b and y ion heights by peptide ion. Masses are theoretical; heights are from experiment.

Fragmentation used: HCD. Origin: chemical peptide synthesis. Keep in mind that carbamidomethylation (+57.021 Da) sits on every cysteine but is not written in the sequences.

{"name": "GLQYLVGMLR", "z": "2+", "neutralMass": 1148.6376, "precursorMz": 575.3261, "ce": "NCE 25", "productMz": [171.113,175.119,288.170,288.203,299.171,344.712,419.243,462.235,476.265,490.273,546.815,575.333,674.387,688.417,731.409,851.481,862.449,975.533,979.539], "I": [16,4,1,5,31,1,7,15,64,16,2,100,10,40,2,71,1,1,15], "ion": ["b2","y1","y5++","y2","b3","y6++","y3","b4","y4","y8++","y9++","y5","b6","y6","b7","y7","b8","b9","y8"]}

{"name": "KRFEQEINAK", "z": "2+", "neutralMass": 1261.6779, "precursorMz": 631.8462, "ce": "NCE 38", "productMz": [147.113,218.150,332.193,409.711,561.314,818.416,931.500,1045.542], "I": [52,48,23,25,15,100,21,43], "ion": ["y1","y2","y3","b6++","b4","b6","b7","b8"]}

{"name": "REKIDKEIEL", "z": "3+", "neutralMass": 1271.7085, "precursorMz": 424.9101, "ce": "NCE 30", "productMz": [132.102,264.169,385.730,414.246,450.251,506.793,527.330,571.314,642.357,770.452,899.495], "I": [100,9,17,24,52,36,8,56,15,9,14], "ion": ["y1","b4++","b6++","b3","b7++","b8++","b4","b9++","b5","b6","b7"]}

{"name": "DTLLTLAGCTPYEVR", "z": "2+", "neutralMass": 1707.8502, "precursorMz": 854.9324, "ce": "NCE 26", "productMz": [175.119,217.082,274.187,330.166,443.250,544.298,583.287,657.382,663.346,728.419,746.895,764.394,785.440,924.424,981.446,1052.483,1165.567,1266.615,1379.699], "I": [8,6,7,34,14,15,2,9,28,11,2,14,3,16,100,83,37,46,6], "ion": ["y1","b2","y2","b3","b4","b5","y10++","b6","y5","b7","y13++","y6","b8","y7","y8","y9","y10","y11","y12"]}

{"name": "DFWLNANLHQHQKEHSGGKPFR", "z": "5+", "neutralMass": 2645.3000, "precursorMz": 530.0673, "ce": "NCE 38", "productMz": [175.119,183.117,210.124,263.103,322.187,374.709,419.240,443.238,449.182,507.759,558.285,571.807,595.980,604.357,633.994,635.836,657.673,661.378,695.688,704.366,733.382,748.410,768.395,836.924,885.469,893.466,1014.512,1142.607], "I": [79,29,15,32,17,14,75,66,11,14,36,20,19,12,26,16,38,71,57,56,32,100,21,37,57,22,27,13], "ion": ["y1","y4+++","y3++","b2","y2","y7++","y3","y8++","b3","y9++","y14+++","y10++","y15+++","y5","y16+++","y11++","y17+++","y6","y18+++","y12++","y19+++","y7","y13++","y14++","y8","y15++","y9","y10"]}